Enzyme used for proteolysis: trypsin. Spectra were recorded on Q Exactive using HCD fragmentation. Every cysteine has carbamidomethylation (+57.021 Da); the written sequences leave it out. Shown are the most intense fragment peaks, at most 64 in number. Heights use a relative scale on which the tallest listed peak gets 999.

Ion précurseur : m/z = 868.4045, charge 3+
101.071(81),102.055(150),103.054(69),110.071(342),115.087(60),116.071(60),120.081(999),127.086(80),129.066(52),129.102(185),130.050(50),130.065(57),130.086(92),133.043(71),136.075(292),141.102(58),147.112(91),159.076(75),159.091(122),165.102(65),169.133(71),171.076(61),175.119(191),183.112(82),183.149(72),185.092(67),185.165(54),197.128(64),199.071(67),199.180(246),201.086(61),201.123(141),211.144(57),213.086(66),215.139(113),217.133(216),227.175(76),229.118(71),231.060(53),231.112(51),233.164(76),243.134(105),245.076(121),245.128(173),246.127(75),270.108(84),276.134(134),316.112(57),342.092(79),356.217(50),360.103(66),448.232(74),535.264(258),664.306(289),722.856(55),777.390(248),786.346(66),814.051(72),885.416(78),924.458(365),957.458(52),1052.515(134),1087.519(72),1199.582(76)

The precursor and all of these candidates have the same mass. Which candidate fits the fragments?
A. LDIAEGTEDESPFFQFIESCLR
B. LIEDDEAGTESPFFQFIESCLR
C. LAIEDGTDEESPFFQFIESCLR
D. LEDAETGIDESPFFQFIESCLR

LIEDDEAGTESPFFQFIESCLR, choice B. How many b and y ions match? 9 for A, 11 for B, 8 for C and 9 for D.

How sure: confident
Annotated peaks:
- 175.119: y1 +R
- 448.232: y3 +CL
- 535.264: y4 +S
- 664.306: y5 +E
- 777.390: y6 +I
- 924.458: y7 +F
- 1052.515: y8 +Q
- 1199.582: y9 +F
- 227.175: b2 +LI
- 356.217: b3 +E
- 786.346: b7
- 199.180: a2
- 316.112: internal DEA
- 342.092: internal EDD-18
- 360.103: internal EDD
- 101.071: immonium Q
- 102.055: immonium E
- 120.081: immonium F
- 133.043: immonium C(cam)